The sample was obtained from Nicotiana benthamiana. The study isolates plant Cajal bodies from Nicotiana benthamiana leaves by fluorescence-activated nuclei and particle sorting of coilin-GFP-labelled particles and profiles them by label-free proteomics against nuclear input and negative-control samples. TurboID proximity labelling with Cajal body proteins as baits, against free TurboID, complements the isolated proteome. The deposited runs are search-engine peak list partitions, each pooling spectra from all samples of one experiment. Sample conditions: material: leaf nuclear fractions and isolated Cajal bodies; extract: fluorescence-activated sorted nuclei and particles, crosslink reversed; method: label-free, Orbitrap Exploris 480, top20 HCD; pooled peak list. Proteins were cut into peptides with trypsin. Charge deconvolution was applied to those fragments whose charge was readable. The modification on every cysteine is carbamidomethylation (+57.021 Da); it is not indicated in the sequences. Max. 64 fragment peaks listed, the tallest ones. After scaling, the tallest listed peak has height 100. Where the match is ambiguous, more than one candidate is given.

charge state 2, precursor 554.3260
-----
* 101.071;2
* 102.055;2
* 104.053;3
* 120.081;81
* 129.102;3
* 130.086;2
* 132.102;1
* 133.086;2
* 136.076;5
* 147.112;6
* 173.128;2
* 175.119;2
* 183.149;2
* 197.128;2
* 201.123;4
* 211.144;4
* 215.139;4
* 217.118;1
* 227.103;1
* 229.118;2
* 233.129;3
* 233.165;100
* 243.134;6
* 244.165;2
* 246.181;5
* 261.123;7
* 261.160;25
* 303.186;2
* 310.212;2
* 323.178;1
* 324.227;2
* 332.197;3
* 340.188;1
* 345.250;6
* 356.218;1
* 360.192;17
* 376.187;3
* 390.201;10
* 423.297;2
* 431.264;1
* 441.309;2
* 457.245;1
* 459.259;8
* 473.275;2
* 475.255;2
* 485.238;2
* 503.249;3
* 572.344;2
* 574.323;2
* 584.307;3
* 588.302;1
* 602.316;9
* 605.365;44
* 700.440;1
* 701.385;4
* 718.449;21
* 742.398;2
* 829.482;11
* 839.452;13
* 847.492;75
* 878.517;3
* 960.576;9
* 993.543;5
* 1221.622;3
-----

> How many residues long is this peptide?
Its length is 9 residues.

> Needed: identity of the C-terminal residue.
The residue is lysine (K).

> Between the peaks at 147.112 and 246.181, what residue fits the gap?
Observed difference: 99.069. Matching residue: valine (V). Residue mass: 99.068.

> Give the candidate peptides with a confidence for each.
FIELPYVVK
Match confidence: 99%

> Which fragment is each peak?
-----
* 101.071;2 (none)
* 102.055;2 (immonium E)
* 104.053;3 (none)
* 120.081;81 (immonium F)
* 129.102;3 (y1-H2O)
* 130.086;2 (y1-NH3)
* 132.102;1 (none)
* 133.086;2 (none)
* 136.076;5 (immonium Y)
* 147.112;6 (y1)
* 173.128;2 (none)
* 175.119;2 (none)
* 183.149;2 (internal-LP-CO)
* 197.128;2 (none)
* 201.123;4 (none)
* 211.144;4 (internal-LP)
* 215.139;4 (internal-IE-CO)
* 217.118;1 (none)
* 227.103;1 (none)
* 229.118;2 (none)
* 233.129;3 (internal-PY-CO)
* 233.165;100 (a2)
* 243.134;6 (internal-IE)
* 244.165;2 (none)
* 246.181;5 (y2)
* 261.123;7 (internal-PY)
* 261.160;25 (b2)
* 303.186;2 (y5^2)
* 310.212;2 (none)
* 323.178;1 (none)
* 324.227;2 (none)
* 332.197;3 (none)
* 340.188;1 (internal-ELP)
* 345.250;6 (y3)
* 356.218;1 (internal-IEL)
* 360.192;17 (internal-PYV)
* 376.187;3 (none)
* 390.201;10 (b3)
* 423.297;2 (none)
* 431.264;1 (none)
* 441.309;2 (none)
* 457.245;1 (none)
* 459.259;8 (internal-PYVV)
* 473.275;2 (internal-LPYV)
* 475.255;2 (none)
* 485.238;2 (none)
* 503.249;3 (internal-ELPY)
* 572.344;2 (none)
* 574.323;2 (none)
* 584.307;3 (none)
* 588.302;1 (none)
* 602.316;9 (none)
* 605.365;44 (y5)
* 700.440;1 (none)
* 701.385;4 (none)
* 718.449;21 (y6)
* 742.398;2 (none)
* 829.482;11 (y7-H2O)
* 839.452;13 (none)
* 847.492;75 (y7)
* 878.517;3 (none)
* 960.576;9 (y8)
* 993.543;5 (none)
* 1221.622;3 (none)
-----